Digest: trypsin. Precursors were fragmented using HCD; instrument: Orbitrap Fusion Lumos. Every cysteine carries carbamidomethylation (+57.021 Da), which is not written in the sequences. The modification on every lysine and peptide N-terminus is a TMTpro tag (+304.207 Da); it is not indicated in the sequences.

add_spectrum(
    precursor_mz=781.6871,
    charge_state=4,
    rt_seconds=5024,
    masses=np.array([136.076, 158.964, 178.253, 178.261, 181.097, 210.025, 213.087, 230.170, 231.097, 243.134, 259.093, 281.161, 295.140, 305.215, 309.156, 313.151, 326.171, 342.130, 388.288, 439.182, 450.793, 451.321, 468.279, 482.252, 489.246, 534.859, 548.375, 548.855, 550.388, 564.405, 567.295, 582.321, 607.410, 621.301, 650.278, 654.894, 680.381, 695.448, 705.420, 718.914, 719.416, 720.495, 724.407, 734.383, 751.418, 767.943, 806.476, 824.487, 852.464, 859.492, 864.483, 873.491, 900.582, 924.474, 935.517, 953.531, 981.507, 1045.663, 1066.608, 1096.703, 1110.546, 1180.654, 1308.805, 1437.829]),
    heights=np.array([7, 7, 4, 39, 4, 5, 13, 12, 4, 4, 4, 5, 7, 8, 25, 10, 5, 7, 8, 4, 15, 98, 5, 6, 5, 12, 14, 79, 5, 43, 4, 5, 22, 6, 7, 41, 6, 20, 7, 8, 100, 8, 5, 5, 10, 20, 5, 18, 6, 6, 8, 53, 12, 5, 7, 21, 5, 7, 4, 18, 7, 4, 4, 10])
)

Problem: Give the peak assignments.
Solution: 451.321 is y1 | 564.405 is y2 | 695.448 is y3 | 824.487 is y4 | 953.531 is y5 | 1066.608 is y6 | 1180.654 is y7 | 468.279 is b1 | 900.582 is b2 | 450.793 is b2²⁺ | 1096.703 is b4 | 548.855 is b4²⁺ | 654.894 is b6²⁺ | 1437.829 is b7 | 719.416 is b7²⁺ | 767.943 is b8²⁺ | 873.491 is b10²⁺ | 806.476 is y4-H2O | 935.517 is y5-H2O | 582.321 is y7-NH3²⁺ | 864.483 is b10-H2O²⁺ | 213.087 is int PD | 231.097 is int EE-CO | 243.134 is int IE | 259.093 is int EE | 295.140 is int NPT-H2O | 309.156 is int PPN | 313.151 is int NPT | 342.130 is int PDE | 439.182 is int PDEP | 621.301 is int PPNPTN | 650.278 is int PDEPPN | 136.076 is Y immonium | 305.215 is whole tag

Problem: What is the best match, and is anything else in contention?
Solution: YKPVPDEPPNPTNIEEMLK
Match confidence: 99%